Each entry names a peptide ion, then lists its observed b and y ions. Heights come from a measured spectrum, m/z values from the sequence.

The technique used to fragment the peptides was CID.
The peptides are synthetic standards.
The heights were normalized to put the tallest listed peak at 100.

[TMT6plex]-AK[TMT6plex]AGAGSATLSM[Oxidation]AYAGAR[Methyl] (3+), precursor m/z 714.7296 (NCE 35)
mz 301.2073 abund 3 [b1]; mz 317.1932 abund 4 [y3]; mz 329.7362 abund 3 [b2++];
mz 365.2548 abund 4 [b3++]; mz 388.2303 abund 6 [y4]; mz 393.7655 abund 5 [b4++];
mz 429.2841 abund 11 [b5++]; mz 457.7948 abund 11 [b6++]; mz 485.2448 abund 1 [y9++];
mz 501.3109 abund 19 [b7++]; mz 536.8294 abund 42 [b8++]; mz 551.2936 abund 14 [y5];
mz 587.3532 abund 77 [b9++]; mz 622.3307 abund 23 [y6]; mz 643.8953 abund 35 [b10++];
mz 658.4652 abund 1 [b2]; mz 678.8325 abund 21 [y14++]; mz 687.4113 abund 100 [b11++];
mz 729.5023 abund 6 [b3]; mz 760.9290 abund 8 [b12++]; mz 769.3661 abund 8 [y7];
mz 786.5238 abund 1 [b4]; mz 796.4475 abund 22 [b13++]; mz 856.3982 abund 28 [y8];
mz 857.5609 abund 14 [b5]; mz 877.9792 abund 13 [b14++]; mz 913.4977 abund 13 [b15++];
mz 914.5824 abund 5 [b6]; mz 921.4907 abund 4 [y17++]; mz 942.0085 abund 8 [b16++];
mz 969.4822 abund 11 [y9]; mz 977.5270 abund 7 [b17++]; mz 1001.6144 abund 3 [b7];
mz 1070.5299 abund 9 [y10]; mz 1072.6515 abund 6 [b8]; mz 1141.5670 abund 3 [y11];
mz 1173.6992 abund 2 [b9]; mz 1228.5990 abund 2 [y12]; mz 1285.6205 abund 3 [y13];
mz 1286.7832 abund 4 [b10]

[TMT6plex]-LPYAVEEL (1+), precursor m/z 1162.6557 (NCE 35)
mz 343.2543 abund 14 [b1]; mz 440.3070 abund 2 [b2]; mz 489.2555 abund 1 [y4];
mz 560.2926 abund 14 [y5]; mz 603.3704 abund 22 [b3]; mz 674.4075 abund 60 [b4];
mz 773.4759 abund 66 [b5]; mz 820.4087 abund 66 [y7]; mz 902.5185 abund 74 [b6];
mz 1031.5610 abund 100 [b7]

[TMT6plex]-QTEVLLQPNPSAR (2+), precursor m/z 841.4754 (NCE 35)
mz 358.2288 abund 25 [b1]; mz 430.2408 abund 13 [y4]; mz 441.7432 abund 1 [y8++];
mz 459.2765 abund 11 [b2]; mz 544.2838 abund 8 [y5]; mz 588.3190 abund 59 [b3];
mz 641.3365 abund 100 [y6]; mz 687.3875 abund 56 [b4]; mz 769.3951 abund 38 [y7];
mz 800.4716 abund 67 [b5]; mz 882.4792 abund 43 [y8]; mz 913.5556 abund 64 [b6];
mz 995.5632 abund 48 [y9]; mz 1041.6141 abund 95 [b7]; mz 1094.6317 abund 42 [y10];
mz 1138.6670 abund 1 [b8]; mz 1223.6743 abund 20 [y11]; mz 1252.7098 abund 14 [b9];
mz 1324.7219 abund 53 [y12]; mz 1436.7947 abund 3 [b11]; mz 1507.8318 abund 8 [b12]

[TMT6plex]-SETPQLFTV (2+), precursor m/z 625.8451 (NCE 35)
mz 219.1339 abund 37 [y2]; mz 366.2024 abund 32 [y3]; mz 479.2864 abund 11 [y4];
mz 547.2925 abund 26 [b3]; mz 704.3978 abund 21 [y6]; mz 772.4039 abund 16 [b5];
mz 885.4879 abund 68 [b6]; mz 1032.5563 abund 100 [b7]

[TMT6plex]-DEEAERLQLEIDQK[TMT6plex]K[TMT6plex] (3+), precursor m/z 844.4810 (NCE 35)
mz 345.1971 abund 24 [b1]; mz 376.2757 abund 12 [y1]; mz 431.2997 abund 55 [y3++];
mz 474.2397 abund 9 [b2]; mz 480.2352 abund 4 [b6++]; mz 488.8132 abund 5 [y4++];
mz 536.7772 abund 2 [b7++]; mz 545.3552 abund 14 [y5++]; mz 600.8065 abund 6 [b8++];
mz 603.2823 abund 14 [b3]; mz 609.8765 abund 3 [y6++]; mz 657.3486 abund 8 [b9++];
mz 666.4186 abund 4 [y7++]; mz 674.3195 abund 7 [b4]; mz 721.8699 abund 26 [b10++];
mz 730.4479 abund 100 [y8++]; mz 733.5336 abund 7 [y2]; mz 778.4119 abund 8 [b11++];
mz 786.9899 abund 16 [y9++]; mz 803.3621 abund 18 [b5]; mz 835.9254 abund 15 [b12++];
mz 861.5922 abund 53 [y3]; mz 865.0405 abund 26 [y10++]; mz 899.9547 abund 5 [b13++];
mz 929.5618 abund 3 [y11++]; mz 959.4631 abund 5 [b6]; mz 965.0803 abund 23 [y12++];
mz 976.6191 abund 10 [y4]; mz 1029.6016 abund 15 [y13++]; mz 1072.5472 abund 3 [b7];
mz 1078.5836 abund 12 [b14++]; mz 1089.7032 abund 12 [y5]; mz 1094.1229 abund 25 [y14++];
mz 1200.6058 abund 4 [b8]; mz 1218.7458 abund 4 [y6]; mz 1313.6898 abund 3 [b9];
mz 1331.8298 abund 3 [y7]; mz 1442.7324 abund 8 [b10]; mz 1459.8884 abund 1 [y8];
mz 1555.8165 abund 2 [b11]; mz 1572.9725 abund 3 [y9]; mz 1670.8435 abund 21 [b12]

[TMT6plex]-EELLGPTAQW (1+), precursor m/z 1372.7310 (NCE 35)
mz 488.2554 abund 24 [b2]; mz 601.3395 abund 39 [b3]; mz 602.2933 abund 4 [y5];
mz 659.3148 abund 4 [y6]; mz 714.4235 abund 68 [b4]; mz 771.4450 abund 47 [b5];
mz 772.3988 abund 6 [y7]; mz 868.4977 abund 3 [b6]; mz 885.4828 abund 3 [y8];
mz 969.5454 abund 23 [b7]; mz 1014.5255 abund 2 [y9]; mz 1040.5825 abund 40 [b8];
mz 1168.6411 abund 100 [b9]

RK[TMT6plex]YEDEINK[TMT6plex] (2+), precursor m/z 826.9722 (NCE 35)
mz 376.2757 abund 32 [y1]; mz 488.7611 abund 2 [y6++]; mz 490.3187 abund 3 [y2];
mz 603.4027 abund 14 [y3]; mz 732.4453 abund 57 [y4]; mz 748.9217 abund 9 [y8++];
mz 806.4722 abund 91 [b4]; mz 847.4723 abund 100 [y5]; mz 921.4991 abund 25 [b5];
mz 1050.5417 abund 15 [b6]; mz 1163.6259 abund 2 [b7]; mz 1277.6687 abund 21 [b8];
mz 1496.8361 abund 23 [y8]

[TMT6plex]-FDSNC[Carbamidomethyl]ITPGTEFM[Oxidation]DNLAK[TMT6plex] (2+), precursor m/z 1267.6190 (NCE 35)
mz 376.2757 abund 12 [y1]; mz 447.3128 abund 12 [y2]; mz 492.2656 abund 35 [b2];
mz 674.4398 abund 59 [y4]; mz 693.3405 abund 12 [b4]; mz 789.4668 abund 6 [y5];
mz 853.3712 abund 24 [b5]; mz 966.4553 abund 47 [b6]; mz 1067.5029 abund 100 [b7];
mz 1083.5706 abund 12 [y7]; mz 1221.5771 abund 6 [b9]; mz 1370.6824 abund 6 [y10];
mz 1451.6674 abund 18 [b11]; mz 1467.7351 abund 76 [y11]; mz 1568.7827 abund 24 [y12];
mz 1860.7982 abund 24 [b14]